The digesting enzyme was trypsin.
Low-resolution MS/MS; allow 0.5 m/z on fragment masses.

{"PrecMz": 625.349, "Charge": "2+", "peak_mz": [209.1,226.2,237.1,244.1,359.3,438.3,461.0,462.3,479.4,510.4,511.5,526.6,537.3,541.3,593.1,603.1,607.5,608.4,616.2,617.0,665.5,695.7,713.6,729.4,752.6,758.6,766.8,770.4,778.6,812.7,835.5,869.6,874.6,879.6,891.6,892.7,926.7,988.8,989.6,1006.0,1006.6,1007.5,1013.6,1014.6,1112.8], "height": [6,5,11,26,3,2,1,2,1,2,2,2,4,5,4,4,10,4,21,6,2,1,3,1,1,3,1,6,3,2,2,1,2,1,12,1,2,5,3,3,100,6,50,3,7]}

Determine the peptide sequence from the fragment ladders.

Since the precursor at m/z 625.349 has charge 2+, its neutral mass is 1248.683 Da.

Take water plus a proton (19.018) as the start and read the y series from the C-terminus:
y2 244.1: +225.1 = a mass that would fit K/Q + P
y3 359.3: +115.2 = D
y? 713.6: +354.3 = an unassigned stretch
y? 926.7: +213.1 = a mass that would fit G + R, or N + V
y? 1013.6: +86.9 = S
y? 1112.8: +99.2 = V
MH+ minus the last y ion: 136.9 = H

Beginning at a proton (1.007), read the b ions from the N-terminus:
b2 237.1: +236.1 = a mass that would fit H + V
b? 537.3: +300.2 = a mass that would fit H + Y, or N + W
b? 665.5: +128.2 = K/Q
b? 778.6: +113.1 = L/I
b? 891.6: +113.0 = L/I
b? 1006.6: +115.0 = D
Last b ion to whole peptide (MH+, less water): 225.1 = a mass that would fit K/Q + P

Combined: HVS<213.1>(K/Q)LLD<225.1>. These steps give only the mass of each gap. Any L could be I.

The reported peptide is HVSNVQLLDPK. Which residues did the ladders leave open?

Gap 213.1 -> NV (213.111)
Gap 225.1 -> PK (225.148)
Its calculated mass is 1248.683 Da, and the precursor gives 1248.683.

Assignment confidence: 99%
What each peak is: a2 209.1 | y2-18 226.2 | b2 237.1 | y2 244.1 | y3 359.3 | b5 537.3 | p-18^2 616.2 | b6 665.5 | y6 713.6 | b7 778.6 | b8 891.6 | b8 iso1 892.7 | y8 926.7 | b9-18 988.8 | b9 1006.6 | b9 iso1 1007.5 | y9 1013.6 | y9 iso1 1014.6 | y10 1112.8